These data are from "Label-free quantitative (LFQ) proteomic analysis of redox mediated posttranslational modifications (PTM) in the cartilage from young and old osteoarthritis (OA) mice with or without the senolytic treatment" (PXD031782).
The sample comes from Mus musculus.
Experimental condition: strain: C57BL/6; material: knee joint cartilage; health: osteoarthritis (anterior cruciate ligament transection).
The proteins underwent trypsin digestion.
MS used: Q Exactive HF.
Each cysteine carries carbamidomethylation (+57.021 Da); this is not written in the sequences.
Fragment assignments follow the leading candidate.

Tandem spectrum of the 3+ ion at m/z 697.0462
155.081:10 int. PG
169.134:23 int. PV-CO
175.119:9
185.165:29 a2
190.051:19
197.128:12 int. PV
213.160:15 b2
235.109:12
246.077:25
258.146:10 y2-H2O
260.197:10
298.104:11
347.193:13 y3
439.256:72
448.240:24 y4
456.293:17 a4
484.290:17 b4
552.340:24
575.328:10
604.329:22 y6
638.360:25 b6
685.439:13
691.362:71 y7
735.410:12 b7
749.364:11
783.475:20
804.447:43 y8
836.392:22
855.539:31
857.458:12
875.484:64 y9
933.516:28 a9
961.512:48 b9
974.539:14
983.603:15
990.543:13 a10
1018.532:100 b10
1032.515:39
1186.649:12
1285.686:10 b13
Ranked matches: {"VLDRPGPPEGPVAISGVTAEK": "confident"}
Mods: none | Theoretical neutral mass: 2088.1215 Da | Share of listed intensity explained: 61% | Bonds covered: 12 of 20 | Taxon: Mus musculus | Residues the ladder does not order: V1-L2, D3-R4, P5-G6, P8-E9, P11-V12, G16-V17, A19-K21